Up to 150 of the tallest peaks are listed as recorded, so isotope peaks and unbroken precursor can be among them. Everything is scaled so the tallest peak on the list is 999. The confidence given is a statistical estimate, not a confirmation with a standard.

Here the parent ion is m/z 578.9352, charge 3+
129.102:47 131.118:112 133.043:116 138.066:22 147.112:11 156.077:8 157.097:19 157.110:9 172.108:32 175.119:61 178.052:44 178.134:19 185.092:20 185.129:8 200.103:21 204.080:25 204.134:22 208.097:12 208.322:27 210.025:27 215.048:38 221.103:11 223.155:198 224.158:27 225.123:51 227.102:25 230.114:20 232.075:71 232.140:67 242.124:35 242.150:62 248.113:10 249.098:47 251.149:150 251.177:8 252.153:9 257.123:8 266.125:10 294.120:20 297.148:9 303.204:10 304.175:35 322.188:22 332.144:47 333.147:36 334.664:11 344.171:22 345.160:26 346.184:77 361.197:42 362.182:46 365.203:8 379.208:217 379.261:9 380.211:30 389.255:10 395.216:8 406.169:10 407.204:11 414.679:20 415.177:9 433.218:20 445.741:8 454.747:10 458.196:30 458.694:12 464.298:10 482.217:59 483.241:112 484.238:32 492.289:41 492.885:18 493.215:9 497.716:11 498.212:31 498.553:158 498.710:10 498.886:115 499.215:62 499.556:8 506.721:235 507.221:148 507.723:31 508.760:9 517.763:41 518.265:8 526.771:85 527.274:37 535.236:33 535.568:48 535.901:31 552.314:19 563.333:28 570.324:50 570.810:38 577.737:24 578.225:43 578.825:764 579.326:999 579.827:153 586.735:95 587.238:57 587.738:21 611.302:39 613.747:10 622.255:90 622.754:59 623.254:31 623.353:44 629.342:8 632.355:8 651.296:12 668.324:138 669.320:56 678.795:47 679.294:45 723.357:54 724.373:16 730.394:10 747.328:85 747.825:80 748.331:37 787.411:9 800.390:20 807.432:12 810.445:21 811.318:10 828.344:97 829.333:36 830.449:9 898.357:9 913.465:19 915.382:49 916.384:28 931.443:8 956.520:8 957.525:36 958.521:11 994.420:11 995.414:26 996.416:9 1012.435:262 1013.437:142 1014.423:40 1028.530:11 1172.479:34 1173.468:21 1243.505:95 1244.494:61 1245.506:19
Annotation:
| m/z | ion |
|---|---|
| 175.119 | y(1) +R |
| 232.140 | y(2) +G |
| 346.184 | y(3) +N |
| 483.241 | y(4) +H |
| 242.124 | y(4)²⁺ |
| 611.302 | y(5) +Q |
| 668.324 | y(6) +G |
| 334.664 | y(6)²⁺ |
| 828.344 | y(7) +C[+57.0215] |
| 414.679 | y(7)²⁺ |
| 915.382 | y(8) +S |
| 458.196 | y(8)²⁺ |
| 1012.435 | y(9) +P |
| 506.721 | y(9)²⁺ |
| 1172.479 | y(10) +C[+57.0215] |
| 586.735 | y(10)²⁺ |
| 1243.505 | y(11) +A |
| 622.255 | y(11)²⁺ |
| 678.795 | y(12)²⁺ +I |
| 747.328 | y(13)²⁺ +H |
| 498.553 | y(13)³⁺ |
| 242.150 | b(2) +LQ |
| 379.208 | b(3) +H |
| 492.289 | b(4) +I |
| 563.333 | b(5) +A |
| 723.357 | b(6) +C[+57.0215] |
| 362.182 | b(6)²⁺ |
| 157.110 | y(1)-H2O |
| 651.296 | y(6)-NH3 |
| 811.318 | y(7)-NH3 |
| 406.169 | y(7)-NH3²⁺ |
| 898.357 | y(8)-NH3 |
| 994.420 | y(9)-H2O |
| 995.414 | y(9)-NH3 |
| 497.716 | y(9)-H2O²⁺ |
| 498.212 | y(9)-NH3²⁺ |
| 613.747 | y(11)-NH3²⁺ |
| 225.123 | b(2)-NH3 |
| 361.197 | b(3)-H2O |
| 464.298 | a(4) |
| 157.097 | int PS-CO |
| 185.092 | int PS |
| 185.129 | int IA |
| 204.080 | int AC[+57.0215]-CO |
| 223.155 | int HI-CO |
| 232.075 | int AC[+57.0215] |
| 251.149 | int HI |
| 266.125 | int QH |
| 322.188 | int HIA |
| 345.160 | int IAC[+57.0215] |
| 482.217 | int HIAC[+57.0215] |
| 133.043 | immonium C(cam) |
| 224.158 | int HI-CO+i |
| 252.153 | int HI+i |
| 380.211 | b(3)+i |
| 415.177 | y(7)²⁺+i |
| 458.694 | y(8)²⁺+i |
| 498.710 | y(9)-NH3²⁺+i |
| 498.886 | y(13)³⁺+i |
| 507.221 | y(9)²⁺+i |
| 507.723 | y(9)²⁺+2i |
| 587.238 | y(10)²⁺+i |
| 587.738 | y(10)²⁺+2i |
| 622.754 | y(11)²⁺+i |
| 623.254 | y(11)²⁺+2i |
| 679.294 | y(12)²⁺+i |
| 747.825 | y(13)²⁺+i |
| 748.331 | y(13)²⁺+2i |
| 916.384 | y(8)+i |
| 996.416 | y(9)-NH3+i |
| 1013.437 | y(9)+i |
Top hit: LQHIAC[+57.0215]PSC[+57.0215]GQHNGR
Probability correct: 99%
Other contenders: nothing close
Formula: C69H111N27O22S2
Precursor mass error: -0.0 ppm
Share of listed intensity explained: 52%
Source protein: Large ribosomal subunit protein bL32 (rpmF, A0A9R0NTH6)
Taxon: Amycolatopsis mediterranei
Residues whose order the peaks leave open: L1-Q2

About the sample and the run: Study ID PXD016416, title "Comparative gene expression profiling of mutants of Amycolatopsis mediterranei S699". Taxonomy: Amycolatopsis mediterranei S699. Proteome profiling compares wild type Amycolatopsis mediterranei S699 with the mutant DCO#34, which produces 24-desmethylrifamycin B, at 42 h and 96 h of growth to study how rifamycin and its analog are made. A strain that does not produce the analog serves as negative control. The sample: material: cells. Proteolysis: trypsin. The instrument was Q Exactive.